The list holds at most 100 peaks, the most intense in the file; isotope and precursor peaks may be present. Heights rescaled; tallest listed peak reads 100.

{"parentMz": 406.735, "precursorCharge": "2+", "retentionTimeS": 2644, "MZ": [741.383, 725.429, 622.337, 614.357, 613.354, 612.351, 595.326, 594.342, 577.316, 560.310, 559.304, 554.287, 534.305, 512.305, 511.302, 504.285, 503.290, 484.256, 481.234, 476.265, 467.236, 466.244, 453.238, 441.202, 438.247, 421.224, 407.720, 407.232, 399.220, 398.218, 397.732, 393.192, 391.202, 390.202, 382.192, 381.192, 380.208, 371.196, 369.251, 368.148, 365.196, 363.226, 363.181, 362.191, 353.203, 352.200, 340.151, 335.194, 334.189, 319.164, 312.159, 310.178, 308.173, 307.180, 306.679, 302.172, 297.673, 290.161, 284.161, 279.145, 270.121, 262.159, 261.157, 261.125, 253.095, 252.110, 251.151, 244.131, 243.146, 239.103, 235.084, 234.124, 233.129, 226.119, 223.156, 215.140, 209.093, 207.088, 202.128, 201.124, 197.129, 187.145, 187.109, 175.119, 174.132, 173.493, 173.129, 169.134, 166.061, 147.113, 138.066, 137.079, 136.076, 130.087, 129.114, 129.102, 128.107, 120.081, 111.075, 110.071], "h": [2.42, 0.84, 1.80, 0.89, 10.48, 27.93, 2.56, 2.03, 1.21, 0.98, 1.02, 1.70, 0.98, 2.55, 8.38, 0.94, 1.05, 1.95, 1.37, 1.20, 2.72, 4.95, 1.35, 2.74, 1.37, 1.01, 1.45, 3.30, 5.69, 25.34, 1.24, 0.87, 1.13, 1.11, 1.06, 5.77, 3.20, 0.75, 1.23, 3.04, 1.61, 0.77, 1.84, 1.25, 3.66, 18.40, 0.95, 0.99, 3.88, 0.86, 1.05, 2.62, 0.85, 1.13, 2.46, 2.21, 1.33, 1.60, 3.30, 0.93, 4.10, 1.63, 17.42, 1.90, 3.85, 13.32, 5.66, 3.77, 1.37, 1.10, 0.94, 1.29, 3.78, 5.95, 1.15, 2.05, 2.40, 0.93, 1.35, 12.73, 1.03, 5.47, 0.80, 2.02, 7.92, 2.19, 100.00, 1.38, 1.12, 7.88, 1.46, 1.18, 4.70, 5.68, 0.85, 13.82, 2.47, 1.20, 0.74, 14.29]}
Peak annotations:
147.113 → y1 +K
261.157 → y2 +N
398.218 → y3 +H
511.302 → y4 +L
612.351 → y5 +T
306.679 → y5++
725.429 → y6 +L
363.226 → y6++
201.124 → b2 +SL
302.172 → b3 +T
129.102 → y1-H2O
130.087 → y1-NH3
243.146 → y2-H2O
244.131 → y2-NH3
380.208 → y3-H2O
381.192 → y3-NH3
594.342 → y5-H2O
595.326 → y5-NH3
297.673 → y5-H2O++
284.161 → b3-H2O
534.305 → b5-H2O
173.129 → a2
397.732 → prec-H2O++
187.145 → LT-CO internal
197.129 → LT-H2O internal
215.140 → LT internal
223.156 → LH-CO internal
251.151 → LH internal
252.110 → HN internal
334.189 → TLH-H2O internal
352.200 → TLH internal
365.196 → LHN internal
466.244 → TLHN internal
110.071 → Imm-H
111.075 → Imm-H iso1
174.132 → a2 iso1
202.128 → b2 iso1
262.159 → y2 iso1
307.180 → y5++ iso1
335.194 → TLH-H2O internal iso1
353.203 → TLH internal iso1
382.192 → y3-NH3 iso1
399.220 → y3 iso1
512.305 → y4 iso1
613.354 → y5 iso1
614.357 → y5 iso2
Sequence: SLTLHNK [0.98]
Modified residues: none
Molecular formula: C35H61N11O11
Backbone bonds with an ion: 6 of 6
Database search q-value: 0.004
Protein: Ankycorbin (RAI14, Q9P0K7)
Location: 358-364
Organism: Homo sapiens
Order taken from the database: none

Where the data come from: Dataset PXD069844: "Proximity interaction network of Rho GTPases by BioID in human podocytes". The sample analysed here came from Homo sapiens. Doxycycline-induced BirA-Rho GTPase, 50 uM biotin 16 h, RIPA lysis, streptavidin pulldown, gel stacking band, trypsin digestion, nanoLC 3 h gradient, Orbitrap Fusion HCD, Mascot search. Sample conditions: material: immortalized podocytes, streptavidin pulldown; treatment: BioID bait Rac1; genotype: wild type. The proteins had been digested by trypsin. The instrument was Orbitrap Fusion.